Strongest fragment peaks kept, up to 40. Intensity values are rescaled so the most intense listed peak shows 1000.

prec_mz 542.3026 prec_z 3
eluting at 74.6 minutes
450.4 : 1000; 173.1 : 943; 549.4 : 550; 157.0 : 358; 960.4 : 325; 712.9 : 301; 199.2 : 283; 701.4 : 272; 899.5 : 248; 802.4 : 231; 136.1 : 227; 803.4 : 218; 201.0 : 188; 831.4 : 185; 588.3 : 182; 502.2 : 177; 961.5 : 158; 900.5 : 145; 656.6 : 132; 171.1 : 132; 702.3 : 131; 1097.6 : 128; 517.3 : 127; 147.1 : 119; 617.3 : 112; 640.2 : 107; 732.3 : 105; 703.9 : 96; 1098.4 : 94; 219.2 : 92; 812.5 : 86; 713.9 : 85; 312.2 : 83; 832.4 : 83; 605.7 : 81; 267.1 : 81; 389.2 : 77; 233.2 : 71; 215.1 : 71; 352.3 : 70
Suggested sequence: SLLTIHEVDDLLTR
Reliability: secure, 99%
PTMs: none | Chemical formula: C71H121N19O24 | Monoisotopic mass: 1623.8832 Da | Precursor mass error: +1.7 ppm | Matched intensity: 50% | Bond coverage: 10 of 13 | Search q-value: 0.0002 | Observed mass: 1623.886 Da | Residues whose order the peaks leave open: S1-L2, L12-R14
Ions assigned:
173.1 a2
549.4 y9²⁺
157.0 y1-H2O
960.4 y8
712.9 y12²⁺
201.0 b2
831.4 y7
502.2 y4
961.5 y8 iso1
656.6 y11²⁺
1097.6 y9
617.3 y5
732.3 y6
703.9 y12-H2O²⁺
1098.4 y9 iso1
832.4 y7 iso1
605.7 y10²⁺
389.2 y3

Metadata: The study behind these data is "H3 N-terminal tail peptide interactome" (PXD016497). The sample was sourced from Xenopus laevis. The digest was prepared with trypsin. Instrument: Orbitrap Fusion; fragmentation: HCD. Fragment masses are of low resolution, good to about 0.5 m/z.